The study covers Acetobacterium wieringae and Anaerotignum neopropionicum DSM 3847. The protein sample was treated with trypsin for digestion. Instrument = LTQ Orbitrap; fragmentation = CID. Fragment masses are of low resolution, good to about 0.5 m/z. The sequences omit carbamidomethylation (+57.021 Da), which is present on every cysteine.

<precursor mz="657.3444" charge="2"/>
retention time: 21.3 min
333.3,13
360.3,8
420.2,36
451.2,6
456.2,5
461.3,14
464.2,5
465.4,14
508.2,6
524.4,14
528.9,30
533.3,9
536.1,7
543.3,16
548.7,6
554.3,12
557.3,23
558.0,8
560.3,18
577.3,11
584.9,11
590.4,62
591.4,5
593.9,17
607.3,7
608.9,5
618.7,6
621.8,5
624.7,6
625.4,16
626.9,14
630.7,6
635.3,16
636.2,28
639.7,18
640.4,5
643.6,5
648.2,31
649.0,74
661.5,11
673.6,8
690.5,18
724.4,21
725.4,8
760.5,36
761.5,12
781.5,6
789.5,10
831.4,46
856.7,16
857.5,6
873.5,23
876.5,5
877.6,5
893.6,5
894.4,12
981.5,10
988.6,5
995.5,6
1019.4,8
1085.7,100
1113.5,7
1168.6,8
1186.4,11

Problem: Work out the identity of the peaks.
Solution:
333.3 → y3 +SAR
420.2 → y4 +S
533.3 → y5 +L
590.4 → y6 +G
661.5 → y7 +A
760.5 → y8 +V
831.4 → y9 +A
528.9 → y11++ +PQ
557.3 → y12++ +G
621.8 → y13++ +E
554.3 → b6
724.4 → b8 +VA
781.5 → b9 +G
894.4 → b10 +L
981.5 → b11 +S
536.1 → b6-H2O
635.3 → b7-H2O
636.2 → b7-NH3
876.5 → b10-H2O
877.6 → b10-NH3
648.2 → precursor-H2O++
591.4 → y6 13C
725.4 → b8 13C
761.5 → y8 13C

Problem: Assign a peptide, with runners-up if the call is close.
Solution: AEGPQAVAGLSSAR
Posterior probability: 99%
Lower-ranked matches: none found

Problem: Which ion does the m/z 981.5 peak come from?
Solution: Assignment for m/z 981.5: b11, i.e. the first 11 residues (AEGPQAVAGLS), charge 1+.

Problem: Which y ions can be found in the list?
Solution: y3, y4, y5, y6, y7, y8, y9, y11, y12 and y13.

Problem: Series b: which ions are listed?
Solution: b6, b8, b9, b10 and b11.